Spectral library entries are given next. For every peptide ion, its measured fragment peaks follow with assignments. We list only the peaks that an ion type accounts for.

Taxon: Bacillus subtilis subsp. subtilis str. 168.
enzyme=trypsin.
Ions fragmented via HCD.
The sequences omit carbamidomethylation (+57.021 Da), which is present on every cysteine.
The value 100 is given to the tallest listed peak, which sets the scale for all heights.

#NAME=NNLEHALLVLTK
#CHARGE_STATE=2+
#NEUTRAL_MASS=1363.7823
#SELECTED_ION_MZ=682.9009
#m/e | Abund [%] | Annotation
110.072 | 22.8 | imm. H
129.103 | 48.2 | y1-H2O
130.086 | 36.3 | y1-NH3
147.113 | 60.1 | y1
201.099 | 8.4 | a2
209.103 | 9.8 | int. HA
212.067 | 42.9 | b2-NH3
228.133 | 9.1 | int. NL
229.094 | 97.2 | b2
230.150 | 13.7 | y2-H2O
248.161 | 100.0 | y2
322.187 | 7.7 | int. HAL
342.178 | 45.5 | b3
361.245 | 47.5 | y3
460.317 | 20.6 | y4
608.280 | 12.5 | b5
679.317 | 30.5 | b6
686.482 | 11.9 | y6
757.514 | 12.9 | y7
775.378 | 7.6 | b7-NH3
792.402 | 52.6 | b7
888.454 | 7.5 | b8-NH3
894.571 | 30.7 | y8
905.480 | 62.4 | b8
1004.554 | 48.9 | b9
1136.706 | 7.7 | y10
$$$$
Reliability: very high